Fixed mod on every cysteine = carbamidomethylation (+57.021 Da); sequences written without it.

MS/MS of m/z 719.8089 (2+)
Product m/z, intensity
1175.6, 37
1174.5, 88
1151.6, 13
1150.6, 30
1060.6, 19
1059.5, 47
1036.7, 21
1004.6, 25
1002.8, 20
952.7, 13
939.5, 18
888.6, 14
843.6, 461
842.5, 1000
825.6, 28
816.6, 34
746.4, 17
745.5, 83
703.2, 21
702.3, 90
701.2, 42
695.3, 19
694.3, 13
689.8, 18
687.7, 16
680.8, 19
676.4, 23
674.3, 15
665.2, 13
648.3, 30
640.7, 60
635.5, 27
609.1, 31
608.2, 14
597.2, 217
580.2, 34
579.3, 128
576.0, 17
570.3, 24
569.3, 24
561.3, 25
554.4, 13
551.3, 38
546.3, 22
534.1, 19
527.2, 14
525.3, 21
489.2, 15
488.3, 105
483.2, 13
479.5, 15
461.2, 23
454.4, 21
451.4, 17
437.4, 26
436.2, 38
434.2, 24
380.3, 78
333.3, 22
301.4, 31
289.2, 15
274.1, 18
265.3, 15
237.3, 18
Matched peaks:
551.3  y4
648.3  y5
745.5  y6
842.5  y7
1059.5  y9
1174.5  y10
380.3  b3
597.2  b5
1150.6  b10
825.6  y7-NH3
579.3  b5-H2O
676.4  b6-H2O
569.3  a5
580.2  b5-H2O isotope
746.4  y6 isotope
843.6  y7 isotope
1060.6  y9 isotope
1151.6  b10 isotope
1175.6  y10 isotope
Best candidate: TYDGCPPPFDNR
Probability: 99%
Modified residues: only the fixed ones
Elemental formula: C62H87N17O21S
Monoisotopic mass: 1437.5983 Da
Mass error: +3.4 ppm
Bond coverage: 7 of 11
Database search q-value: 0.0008
Protein match: Large ribosomal subunit protein uL13 (RpL13A, Q5UAS5)
Neutral mass: 1437.603 Da

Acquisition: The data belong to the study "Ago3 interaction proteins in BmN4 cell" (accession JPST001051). Source species: Bombyx mori. The sample: strain: BmN4; material: cell lysate; extract: anti-Ago3 immunoprecipitate. Digestion enzyme: trypsin. Instrument and fragmentation method: LTQ Orbitrap Velos, CID. Fragment masses are of low resolution, good to about 0.5 m/z.